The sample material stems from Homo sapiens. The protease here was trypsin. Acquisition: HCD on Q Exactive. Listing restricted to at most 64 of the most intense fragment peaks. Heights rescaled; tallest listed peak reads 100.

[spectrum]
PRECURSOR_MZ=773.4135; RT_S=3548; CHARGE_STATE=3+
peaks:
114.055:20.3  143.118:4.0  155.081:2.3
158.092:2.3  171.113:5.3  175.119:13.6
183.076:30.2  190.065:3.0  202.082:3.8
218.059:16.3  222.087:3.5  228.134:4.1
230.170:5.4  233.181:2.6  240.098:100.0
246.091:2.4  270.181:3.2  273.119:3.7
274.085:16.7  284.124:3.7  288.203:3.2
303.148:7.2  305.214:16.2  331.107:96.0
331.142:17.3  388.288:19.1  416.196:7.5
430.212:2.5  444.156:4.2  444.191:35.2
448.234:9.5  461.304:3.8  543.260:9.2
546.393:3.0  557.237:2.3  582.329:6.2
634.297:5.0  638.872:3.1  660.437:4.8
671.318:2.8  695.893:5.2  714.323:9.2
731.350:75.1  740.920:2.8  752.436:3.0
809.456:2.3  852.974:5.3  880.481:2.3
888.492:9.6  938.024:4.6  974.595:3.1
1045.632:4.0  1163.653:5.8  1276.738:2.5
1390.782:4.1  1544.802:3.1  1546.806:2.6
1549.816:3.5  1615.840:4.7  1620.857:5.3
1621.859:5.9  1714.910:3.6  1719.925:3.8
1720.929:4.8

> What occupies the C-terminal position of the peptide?
Arginine, i.e. R.

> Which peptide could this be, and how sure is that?
[+42.0106]-AC[+57.0215]GLVASNLNLK[+304.2071]PGEC[+57.0215]LR
Assignment confidence: 0.99

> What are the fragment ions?
  175.119 y1
  288.203 y2
  448.234 y3
  634.297 y5
  731.350 y6
  1163.653 y7
  582.329 y7^2+
  1276.738 y8
  638.872 y8^2+
  1390.782 y9
  695.893 y9^2+
  752.436 y10^2+
  809.456 y11^2+
  852.974 y12^2+
  888.492 y13^2+
  938.024 y14^2+
  114.055 b1
  274.085 b2
  331.107 b3
  444.191 b4
  543.260 b5
  158.092 y1-NH3
  714.323 y6-NH3
  246.091 a2
  416.196 a4
  143.118 GL-CO internal
  155.081 PG internal
  171.113 GL internal
  190.065 C[+57.0215]G-CO internal
  202.082 SN internal
  218.059 C[+57.0215]G internal
  228.134 NL internal
  270.181 GLV internal
  273.119 ASN internal
  284.124 PGE internal
  331.142 C[+57.0215]GL internal
  430.212 C[+57.0215]GLV internal
  444.156 PGEC[+57.0215] internal
  546.393 LK[+304.2071] internal
  557.237 PGEC[+57.0215]L internal
  660.437 NLK[+304.2071] internal
  305.214 whole tag

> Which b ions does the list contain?
b1, b2, b3, b4 and b5.

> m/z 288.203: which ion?
The ion observed at m/z 288.203 is y2. It represents the last 2 residues (LR), charge 1+.

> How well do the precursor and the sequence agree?
The theoretical m/z is 773.4142, which gives an error of -0.9 ppm.